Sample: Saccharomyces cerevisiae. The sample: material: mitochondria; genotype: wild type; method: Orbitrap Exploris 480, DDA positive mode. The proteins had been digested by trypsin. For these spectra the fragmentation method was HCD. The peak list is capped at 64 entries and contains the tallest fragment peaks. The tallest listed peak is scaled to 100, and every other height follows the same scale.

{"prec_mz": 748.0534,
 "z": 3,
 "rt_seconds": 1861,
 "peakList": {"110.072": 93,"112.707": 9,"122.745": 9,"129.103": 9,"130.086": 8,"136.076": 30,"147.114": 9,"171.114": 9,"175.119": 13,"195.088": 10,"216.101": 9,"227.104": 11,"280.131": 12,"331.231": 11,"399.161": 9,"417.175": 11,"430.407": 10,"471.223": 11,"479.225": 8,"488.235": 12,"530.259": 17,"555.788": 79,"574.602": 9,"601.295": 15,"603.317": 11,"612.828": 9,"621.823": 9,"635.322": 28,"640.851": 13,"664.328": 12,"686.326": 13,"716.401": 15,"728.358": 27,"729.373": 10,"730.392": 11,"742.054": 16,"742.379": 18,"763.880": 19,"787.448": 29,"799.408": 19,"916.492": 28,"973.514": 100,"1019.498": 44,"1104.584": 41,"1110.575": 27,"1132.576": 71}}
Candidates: {"GRQESQLYGLHGEAINSINR": 0.99}
Modifications: none
Elemental formula: C94H152N32O32
Monoisotopic mass: 2241.1250 Da
Matched intensity: 78%
Bond coverage: 12 of 19
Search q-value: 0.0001
Protein: Kynurenine 3-monooxygenase (BNA4, P38169)
Position in protein: 90-109
Protein's organism: Saccharomyces cerevisiae
Residues whose order the peaks leave open: G1-E4, S5-Q6, N16-N19
Ion assignments: Imm-H 110.072; Imm-Y 136.076; int(GL) 171.114; y1 175.119; int(HG) 195.088; int(SQ) 216.101; b4 471.223; y10 2+ 555.788; y5 603.317; b11 2+ 635.322; y12 2+ 640.851; b6 686.326; y6 716.401; b13 2+ 728.358; precursor-H2O 3+ 742.054; precursor-NH3 3+ 742.379; b14 2+ 763.880; y7 787.448; b7 799.408; y8 916.492; y9 973.514; b9 1019.498; a10 1104.584; y10 1110.575; b10 1132.576